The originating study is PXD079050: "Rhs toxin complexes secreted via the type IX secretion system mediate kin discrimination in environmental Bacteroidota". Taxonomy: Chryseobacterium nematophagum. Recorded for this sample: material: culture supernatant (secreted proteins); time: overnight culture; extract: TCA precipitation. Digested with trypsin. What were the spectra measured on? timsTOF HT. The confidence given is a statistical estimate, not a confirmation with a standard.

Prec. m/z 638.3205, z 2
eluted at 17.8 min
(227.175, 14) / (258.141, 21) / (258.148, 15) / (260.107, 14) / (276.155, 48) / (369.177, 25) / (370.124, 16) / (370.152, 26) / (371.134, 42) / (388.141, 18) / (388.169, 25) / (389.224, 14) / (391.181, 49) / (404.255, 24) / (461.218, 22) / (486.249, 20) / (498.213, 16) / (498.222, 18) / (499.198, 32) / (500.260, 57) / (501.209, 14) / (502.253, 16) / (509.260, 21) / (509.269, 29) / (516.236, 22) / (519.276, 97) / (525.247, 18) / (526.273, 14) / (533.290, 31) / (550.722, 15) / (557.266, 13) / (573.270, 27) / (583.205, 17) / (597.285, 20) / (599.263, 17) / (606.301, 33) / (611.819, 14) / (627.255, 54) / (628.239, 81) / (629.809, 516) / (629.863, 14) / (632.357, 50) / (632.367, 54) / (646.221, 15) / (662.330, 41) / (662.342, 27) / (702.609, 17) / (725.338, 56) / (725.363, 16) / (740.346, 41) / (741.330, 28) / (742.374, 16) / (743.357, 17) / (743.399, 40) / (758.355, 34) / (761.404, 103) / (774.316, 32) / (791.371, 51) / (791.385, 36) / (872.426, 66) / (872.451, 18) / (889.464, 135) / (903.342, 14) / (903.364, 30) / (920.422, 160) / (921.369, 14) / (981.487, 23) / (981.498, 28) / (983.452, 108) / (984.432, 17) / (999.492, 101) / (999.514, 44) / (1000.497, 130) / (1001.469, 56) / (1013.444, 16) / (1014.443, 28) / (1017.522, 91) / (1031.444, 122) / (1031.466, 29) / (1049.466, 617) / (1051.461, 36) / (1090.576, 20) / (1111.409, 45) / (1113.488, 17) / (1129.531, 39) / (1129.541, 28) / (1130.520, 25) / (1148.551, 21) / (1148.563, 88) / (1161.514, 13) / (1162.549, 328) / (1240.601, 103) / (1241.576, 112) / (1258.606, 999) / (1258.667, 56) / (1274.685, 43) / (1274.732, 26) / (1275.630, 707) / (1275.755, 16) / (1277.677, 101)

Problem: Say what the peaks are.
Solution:
* 276.155 = y2 +EK
* 404.255 = y3 +K
* 533.290 = y4 +E
* 662.330 = y5 +E
* 791.385 = y6 +E
* 920.422 = y7 +E
* 1049.466 = y8 +E
* 1162.549 = y9 +I
* 227.175 = b2 +II
* 743.357 = b6
* 1000.497 = b8 +EK
* 1129.531 = b9 +E
* 258.148 = y2-H2O
* 1031.444 = y8-H2O
* 516.236 = y8-H2O++
* 573.270 = y9-NH3++
* 725.338 = b6-H2O
* 983.452 = b8-NH3
* 629.809 = precursor-NH3++
* 1275.630 = precursor

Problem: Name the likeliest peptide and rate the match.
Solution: IIEEEEEKEK
Posterior probability: 0.99

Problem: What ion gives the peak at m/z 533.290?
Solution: The peak at m/z 533.290 is y4: the last 4 residues (EKEK), charge 1+.

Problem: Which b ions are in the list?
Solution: b2, b6, b8 and b9.